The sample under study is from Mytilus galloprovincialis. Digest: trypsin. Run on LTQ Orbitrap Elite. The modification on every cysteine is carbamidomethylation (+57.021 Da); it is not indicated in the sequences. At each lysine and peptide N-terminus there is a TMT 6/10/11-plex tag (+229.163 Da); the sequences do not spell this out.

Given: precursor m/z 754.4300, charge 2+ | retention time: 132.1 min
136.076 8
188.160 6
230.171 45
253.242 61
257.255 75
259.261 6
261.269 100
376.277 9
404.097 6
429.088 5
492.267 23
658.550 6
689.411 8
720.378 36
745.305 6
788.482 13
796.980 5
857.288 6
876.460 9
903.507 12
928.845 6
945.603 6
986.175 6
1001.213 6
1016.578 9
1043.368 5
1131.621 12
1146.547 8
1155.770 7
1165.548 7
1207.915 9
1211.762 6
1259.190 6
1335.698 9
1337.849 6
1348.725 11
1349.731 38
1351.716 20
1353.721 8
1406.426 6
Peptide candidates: {"FDLDVGANAK": "99%"}
Mods: only the fixed ones; Mass error: +0.4 ppm; Share of listed intensity explained: 28%; Bond coverage: 7 of 9
Peak assignments:
136.076 8 unknown
188.160 6 unknown
230.171 45 intact tag
253.242 61 unknown
257.255 75 unknown
259.261 6 unknown
261.269 100 unknown
376.277 9 y1
404.097 6 unknown
429.088 5 unknown
492.267 23 b2
658.550 6 unknown
689.411 8 y5
720.378 36 b4
745.305 6 unknown
788.482 13 y6
796.980 5 unknown
857.288 6 unknown
876.460 9 b6
903.507 12 y7
928.845 6 unknown
945.603 6 unknown
986.175 6 unknown
1001.213 6 unknown
1016.578 9 y8
1043.368 5 unknown
1131.621 12 y9
1146.547 8 unknown
1155.770 7 unknown
1165.548 7 unknown
1207.915 9 unknown
1211.762 6 unknown
1259.190 6 unknown
1335.698 9 unknown
1337.849 6 unknown
1348.725 11 unknown
1349.731 38 unknown
1351.716 20 unknown
1353.721 8 unknown
1406.426 6 unknown